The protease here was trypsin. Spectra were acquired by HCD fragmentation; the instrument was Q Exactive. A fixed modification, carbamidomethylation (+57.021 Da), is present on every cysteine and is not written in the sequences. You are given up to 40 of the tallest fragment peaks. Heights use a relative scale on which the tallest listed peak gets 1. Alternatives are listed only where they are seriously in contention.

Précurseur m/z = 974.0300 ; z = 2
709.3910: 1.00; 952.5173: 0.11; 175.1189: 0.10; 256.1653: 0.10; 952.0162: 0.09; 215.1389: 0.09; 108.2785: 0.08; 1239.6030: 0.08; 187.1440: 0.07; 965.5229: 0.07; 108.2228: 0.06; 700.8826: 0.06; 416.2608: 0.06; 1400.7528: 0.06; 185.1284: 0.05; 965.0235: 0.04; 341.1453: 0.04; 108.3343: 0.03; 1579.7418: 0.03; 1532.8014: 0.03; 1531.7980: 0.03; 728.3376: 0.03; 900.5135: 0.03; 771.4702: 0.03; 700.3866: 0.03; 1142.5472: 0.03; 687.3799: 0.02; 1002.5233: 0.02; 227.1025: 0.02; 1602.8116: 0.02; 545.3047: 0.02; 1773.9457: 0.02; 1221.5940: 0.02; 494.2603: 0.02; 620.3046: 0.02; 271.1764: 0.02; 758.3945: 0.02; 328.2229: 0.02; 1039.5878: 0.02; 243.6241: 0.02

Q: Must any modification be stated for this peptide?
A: No modifications to list.

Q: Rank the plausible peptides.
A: TLLSDPTYRELIEQLR
Est. probability: 0.99

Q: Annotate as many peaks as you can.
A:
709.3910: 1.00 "y11^2+"; 952.5173: 0.11 "?"; 175.1189: 0.10 "y1"; 256.1653: 0.10 "?"; 952.0162: 0.09 "?"; 215.1389: 0.09 "b2"; 108.2785: 0.08 "?"; 1239.6030: 0.08 "?"; 187.1440: 0.07 "a2"; 965.5229: 0.07 "precursor-17^2+"; 108.2228: 0.06 "?"; 700.8826: 0.06 "y11-17^2+"; 416.2608: 0.06 "y3"; 1400.7528: 0.06 "y11-17"; 185.1284: 0.05 "?"; 965.0235: 0.04 "precursor-18^2+"; 341.1453: 0.04 "?"; 108.3343: 0.03 "?"; 1579.7418: 0.03 "?"; 1532.8014: 0.03 "y12"; 1531.7980: 0.03 "b13"; 728.3376: 0.03 "?"; 900.5135: 0.03 "y7"; 771.4702: 0.03 "y6"; 700.3866: 0.03 "y11-18^2+"; 1142.5472: 0.03 "?"; 687.3799: 0.02 "?"; 1002.5233: 0.02 "?"; 227.1025: 0.02 "?"; 1602.8116: 0.02 "y13-17"; 545.3047: 0.02 "y4"; 1773.9457: 0.02 "?"; 1221.5940: 0.02 "?"; 494.2603: 0.02 "?"; 620.3046: 0.02 "?"; 271.1764: 0.02 "y2-17"; 758.3945: 0.02 "y12-17^2+"; 328.2229: 0.02 "b3"; 1039.5878: 0.02 "y8-17"; 243.6241: 0.02 "?"

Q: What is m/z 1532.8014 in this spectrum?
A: m/z: 1532.8014 | Ion: y12 | Description: the last 12 residues (DPTYRELIEQLR), charge 1+

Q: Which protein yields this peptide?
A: Stress-induced-phosphoprotein 1 (STIP1, P31948), residues 145 to 160.

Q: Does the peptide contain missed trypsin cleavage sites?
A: 1 missed: after R9.